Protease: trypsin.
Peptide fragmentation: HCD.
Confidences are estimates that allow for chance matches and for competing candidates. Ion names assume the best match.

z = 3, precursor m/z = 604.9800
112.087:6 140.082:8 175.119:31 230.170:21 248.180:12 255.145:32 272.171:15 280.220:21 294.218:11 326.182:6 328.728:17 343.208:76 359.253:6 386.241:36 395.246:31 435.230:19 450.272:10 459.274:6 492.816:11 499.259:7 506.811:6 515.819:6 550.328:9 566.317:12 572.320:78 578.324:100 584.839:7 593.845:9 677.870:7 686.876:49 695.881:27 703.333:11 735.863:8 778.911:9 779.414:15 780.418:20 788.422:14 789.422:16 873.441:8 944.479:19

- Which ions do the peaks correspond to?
  175.12 -> y1 | 272.17 -> y2 | 343.21 -> y3 | 703.33 -> y7 | 873.44 -> y9 | 944.48 -> y10 | 294.22 -> b1++ | 435.23 -> b3++ | 499.26 -> b5++ | 735.86 -> b10++ | 255.15 -> y2-NH3 | 326.18 -> y3-NH3 | 328.73 -> b2-H3PO4++ | 386.24 -> b3-H3PO4++ | 450.27 -> b5-H3PO4++ | 506.81 -> b6-H3PO4++ | 550.33 -> b7-H3PO4++ | 593.85 -> b8-H3PO4++ | 686.88 -> b10-H3PO4++ | 572.32 -> precursor-H3PO4+++ | 112.09 -> immonium R-NH3 | 230.17 -> cleaved tag

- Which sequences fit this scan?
  1) (+229.16)-K(+229.16)S(+79.97)DAGISSADAPR 99%

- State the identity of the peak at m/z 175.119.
  The signal at m/z 175.119 corresponds to y1, namely the last residue (R), charge 1+.

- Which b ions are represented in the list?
  b1, b3, b5 and b10.